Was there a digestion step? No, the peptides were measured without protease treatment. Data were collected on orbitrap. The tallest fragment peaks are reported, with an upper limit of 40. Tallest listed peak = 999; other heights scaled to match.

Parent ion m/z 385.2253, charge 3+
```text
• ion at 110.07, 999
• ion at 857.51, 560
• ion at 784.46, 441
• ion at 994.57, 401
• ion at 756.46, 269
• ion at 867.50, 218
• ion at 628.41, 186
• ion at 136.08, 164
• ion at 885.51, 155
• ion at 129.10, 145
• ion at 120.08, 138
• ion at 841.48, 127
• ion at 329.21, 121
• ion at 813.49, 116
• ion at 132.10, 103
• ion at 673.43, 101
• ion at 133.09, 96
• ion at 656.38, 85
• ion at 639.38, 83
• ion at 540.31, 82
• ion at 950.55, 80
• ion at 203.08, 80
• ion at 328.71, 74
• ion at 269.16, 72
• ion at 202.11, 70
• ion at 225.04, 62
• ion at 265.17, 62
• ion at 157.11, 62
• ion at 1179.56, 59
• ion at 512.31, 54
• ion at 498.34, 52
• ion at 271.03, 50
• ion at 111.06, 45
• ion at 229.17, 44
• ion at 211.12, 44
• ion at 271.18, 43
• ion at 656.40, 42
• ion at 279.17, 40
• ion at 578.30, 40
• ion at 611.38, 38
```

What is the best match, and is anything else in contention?
RRMLVQTHL
ID confidence: 99%

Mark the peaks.
110.07: Imm-H, 132.10: y1, 157.11: b2(2+), 269.16: y2, 279.17: b4(2+), 328.71: b5(2+), 540.31: b4-NH3, 628.41: a5, 639.38: b5-NH3, 656.40: b5, 756.46: a6, 784.46: b6, 857.51: a7, 867.50: b7-H2O, 885.51: b7

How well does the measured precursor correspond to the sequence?
Using the theoretical m/z of 385.2256, one obtains an error of -0.8 ppm.